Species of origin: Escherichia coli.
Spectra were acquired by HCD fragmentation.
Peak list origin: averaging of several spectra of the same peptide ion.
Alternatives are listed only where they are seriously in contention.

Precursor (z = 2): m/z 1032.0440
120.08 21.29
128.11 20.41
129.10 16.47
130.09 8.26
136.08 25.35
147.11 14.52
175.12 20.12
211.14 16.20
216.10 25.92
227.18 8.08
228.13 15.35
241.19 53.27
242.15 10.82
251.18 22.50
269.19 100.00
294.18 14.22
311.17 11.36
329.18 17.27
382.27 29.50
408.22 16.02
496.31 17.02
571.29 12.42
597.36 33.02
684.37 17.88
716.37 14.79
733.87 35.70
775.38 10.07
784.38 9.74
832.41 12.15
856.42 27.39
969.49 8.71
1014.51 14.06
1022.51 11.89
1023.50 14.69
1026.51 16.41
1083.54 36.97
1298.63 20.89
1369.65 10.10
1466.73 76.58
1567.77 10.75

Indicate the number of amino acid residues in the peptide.
Peptide length = 19 residues.

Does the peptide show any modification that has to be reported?
Yes, record acetylation on the N-terminus.

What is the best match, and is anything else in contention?
[Acetyl]-ILINTPASQGGIGDLYNFK - 0.99

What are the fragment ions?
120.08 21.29 [immonium F]
128.11 20.41 [a1]
129.10 16.47 [y1-H2O]
130.09 8.26 [y1-NH3]
136.08 25.35 [immonium Y]
147.11 14.52 [y1]
175.12 20.12 [n/a]
211.14 16.20 [n/a]
216.10 25.92 [int(NT)]
227.18 8.08 [int(LI)]
228.13 15.35 [int(IN)]
241.19 53.27 [a2]
242.15 10.82 [n/a]
251.18 22.50 [b2-H2O]
269.19 100.00 [b2]
294.18 14.22 [y2]
311.17 11.36 [int(INT-H2O)]
329.18 17.27 [int(INT)]
382.27 29.50 [b3]
408.22 16.02 [y3]
496.31 17.02 [b4]
571.29 12.42 [y4]
597.36 33.02 [b5]
684.37 17.88 [y5]
716.37 14.79 [n/a]
733.87 35.70 [y14++]
775.38 10.07 [y15-H2O++]
784.38 9.74 [y15++]
832.41 12.15 [y16-H2O++]
856.42 27.39 [y7]
969.49 8.71 [y8]
1014.51 14.06 [n/a]
1022.51 11.89 [n/a]
1023.50 14.69 [n/a]
1026.51 16.41 [y9]
1083.54 36.97 [y10]
1298.63 20.89 [y12]
1369.65 10.10 [y13]
1466.73 76.58 [y14]
1567.77 10.75 [y15]

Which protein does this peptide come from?
Bifunctional aldehyde-alcohol dehydrogenase AdhE (adhE, P0A9Q7), residues 394 to 412.